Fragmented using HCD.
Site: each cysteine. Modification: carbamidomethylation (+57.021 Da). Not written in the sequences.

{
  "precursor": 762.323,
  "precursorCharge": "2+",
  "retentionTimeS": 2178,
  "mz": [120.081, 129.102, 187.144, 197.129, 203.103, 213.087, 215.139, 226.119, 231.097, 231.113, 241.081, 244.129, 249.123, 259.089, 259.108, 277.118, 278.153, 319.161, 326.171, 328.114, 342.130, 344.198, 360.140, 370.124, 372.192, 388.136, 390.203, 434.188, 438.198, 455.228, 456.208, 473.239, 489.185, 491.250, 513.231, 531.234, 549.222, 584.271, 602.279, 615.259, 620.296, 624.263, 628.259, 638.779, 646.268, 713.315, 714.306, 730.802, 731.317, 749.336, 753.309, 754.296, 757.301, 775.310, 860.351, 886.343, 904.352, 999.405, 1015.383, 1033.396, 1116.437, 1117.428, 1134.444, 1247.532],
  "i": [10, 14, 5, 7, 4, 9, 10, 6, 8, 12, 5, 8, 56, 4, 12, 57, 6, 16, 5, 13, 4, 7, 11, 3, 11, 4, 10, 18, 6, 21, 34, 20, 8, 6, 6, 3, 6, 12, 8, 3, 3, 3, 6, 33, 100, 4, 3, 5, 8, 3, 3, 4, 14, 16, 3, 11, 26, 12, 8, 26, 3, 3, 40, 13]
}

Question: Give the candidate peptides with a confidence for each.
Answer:
  EFLTEEEPDDKGD, 0.99

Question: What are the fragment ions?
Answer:
mz,ion
319.161,y3
434.188,y4
646.268,y6
775.310,y7
904.352,y8
1033.396,y9
1134.444,y10
1247.532,y11
624.263,y11^2
277.118,b2
390.203,b3
491.250,b4
620.296,b5
749.336,b6
628.259,y6-H2O
757.301,y7-H2O
886.343,y8-H2O
1015.383,y9-H2O
1116.437,y10-H2O
615.259,y11-H2O^2
259.108,b2-H2O
372.192,b3-H2O
473.239,b4-H2O
602.279,b5-H2O
249.123,a2
187.144,LT-CO internal
197.129,LT-H2O internal
203.103,TE-CO internal
213.087,PD internal
215.139,LT internal
231.097,TE internal
244.129,DK internal
328.114,PDD internal
342.130,EPD internal
360.140,TEE internal
370.124,EEE-H2O internal
388.136,EEE internal
456.208,PDDK internal
489.185,TEEE internal
513.231,PDDKG internal
120.081,imm. F

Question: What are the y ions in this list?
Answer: y3, y4, y6, y7, y8, y9, y10 and y11.

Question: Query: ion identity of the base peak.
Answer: m/z 646.268 is labelled y6, which refers to the last 6 residues (PDDKGD), charge 1+.

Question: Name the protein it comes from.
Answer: Cyclin-dependent kinase 8 (CDK8, P49336), residues 357 to 369.